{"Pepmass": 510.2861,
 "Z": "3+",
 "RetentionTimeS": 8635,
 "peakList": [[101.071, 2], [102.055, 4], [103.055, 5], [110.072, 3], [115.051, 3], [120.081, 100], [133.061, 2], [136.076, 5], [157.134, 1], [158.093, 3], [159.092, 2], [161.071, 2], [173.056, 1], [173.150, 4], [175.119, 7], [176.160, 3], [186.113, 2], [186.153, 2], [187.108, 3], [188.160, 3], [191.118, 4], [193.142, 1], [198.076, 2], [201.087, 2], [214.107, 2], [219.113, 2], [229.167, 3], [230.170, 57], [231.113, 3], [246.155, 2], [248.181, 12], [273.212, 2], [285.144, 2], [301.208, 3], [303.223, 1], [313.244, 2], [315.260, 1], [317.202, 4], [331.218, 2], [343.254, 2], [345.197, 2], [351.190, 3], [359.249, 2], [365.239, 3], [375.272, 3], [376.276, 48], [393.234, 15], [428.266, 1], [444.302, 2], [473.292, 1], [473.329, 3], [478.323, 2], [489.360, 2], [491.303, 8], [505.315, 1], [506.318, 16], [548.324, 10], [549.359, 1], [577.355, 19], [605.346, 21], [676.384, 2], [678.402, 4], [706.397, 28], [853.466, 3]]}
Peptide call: (tmt)-YLAEFAGGDK(tmt)
Estimated probability: 99%
Modified residues: a TMT 6/10/11-plex tag on the N-terminus and a TMT 6/10/11-plex tag on K10; Formula: C65[13C]8H111N13[15N]2O20; Mass error: +1.7 ppm; Backbone bonds with an ion: 9 of 9; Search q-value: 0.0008; Measured neutral mass: 1527.836 Da; Stretches of unproven order: none
Marked peaks:
102.055 → imm E
115.051 → GG internal
120.081 → imm F
136.076 → imm Y
173.056 → GD internal
191.118 → FA-CO internal
201.087 → AE internal
219.113 → FA internal
230.170 → intact tag
246.155 → y2^2
359.249 → y1-NH3
365.239 → a1
376.276 → y1
393.234 → b1
473.292 → y2-H2O
478.323 → a2
491.303 → y2
506.318 → b2
548.324 → y3
549.359 → a3
577.355 → b3
605.346 → y4
676.384 → y5
678.402 → a4
706.397 → b4
853.466 → b5

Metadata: The biological material was derived from Emiliania huxleyi. Protease: trypsin. How were the spectra acquired? On Q Exactive HF, using HCD.